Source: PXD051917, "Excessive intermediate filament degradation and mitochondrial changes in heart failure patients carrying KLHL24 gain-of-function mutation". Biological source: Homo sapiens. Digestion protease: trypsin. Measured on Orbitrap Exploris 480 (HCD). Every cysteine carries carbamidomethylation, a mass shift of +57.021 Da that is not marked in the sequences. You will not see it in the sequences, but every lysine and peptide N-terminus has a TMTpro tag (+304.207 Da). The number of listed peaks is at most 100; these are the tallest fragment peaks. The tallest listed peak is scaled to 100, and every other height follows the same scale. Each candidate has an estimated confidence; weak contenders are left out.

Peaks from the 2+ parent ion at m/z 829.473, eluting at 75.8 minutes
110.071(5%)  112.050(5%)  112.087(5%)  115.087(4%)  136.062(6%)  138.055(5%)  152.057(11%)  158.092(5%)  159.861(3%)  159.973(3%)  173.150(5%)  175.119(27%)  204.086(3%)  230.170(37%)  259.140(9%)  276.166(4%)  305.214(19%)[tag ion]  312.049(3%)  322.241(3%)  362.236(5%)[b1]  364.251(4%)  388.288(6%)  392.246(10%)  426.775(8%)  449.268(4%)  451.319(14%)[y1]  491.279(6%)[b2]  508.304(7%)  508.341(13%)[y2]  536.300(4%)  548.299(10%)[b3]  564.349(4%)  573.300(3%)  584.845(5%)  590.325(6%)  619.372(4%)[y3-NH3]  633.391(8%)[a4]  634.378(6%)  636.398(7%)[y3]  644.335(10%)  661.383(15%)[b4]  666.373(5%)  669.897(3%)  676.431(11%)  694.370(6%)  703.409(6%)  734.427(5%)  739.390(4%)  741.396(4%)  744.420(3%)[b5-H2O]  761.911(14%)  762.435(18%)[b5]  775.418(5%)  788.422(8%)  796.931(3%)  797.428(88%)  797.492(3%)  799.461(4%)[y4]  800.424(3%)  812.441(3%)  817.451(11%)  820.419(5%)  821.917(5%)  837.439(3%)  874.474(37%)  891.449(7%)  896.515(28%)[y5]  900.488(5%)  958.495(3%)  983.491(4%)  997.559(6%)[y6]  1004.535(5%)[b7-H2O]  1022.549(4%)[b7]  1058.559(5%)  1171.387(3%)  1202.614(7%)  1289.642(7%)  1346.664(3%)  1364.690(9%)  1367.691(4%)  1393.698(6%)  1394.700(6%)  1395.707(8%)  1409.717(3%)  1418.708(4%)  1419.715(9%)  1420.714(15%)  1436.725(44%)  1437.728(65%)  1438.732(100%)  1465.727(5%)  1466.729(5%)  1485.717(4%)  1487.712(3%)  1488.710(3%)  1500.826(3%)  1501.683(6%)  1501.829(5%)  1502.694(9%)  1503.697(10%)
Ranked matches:
  GEGLTPYQGK	probable
PTMs: only the fixed ones
Formula: C62[13C]14H122N14[15N]4O22
Calculated monoisotopic mass: 1656.9332 Da
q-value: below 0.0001
Measured neutral mass: 1656.931 Da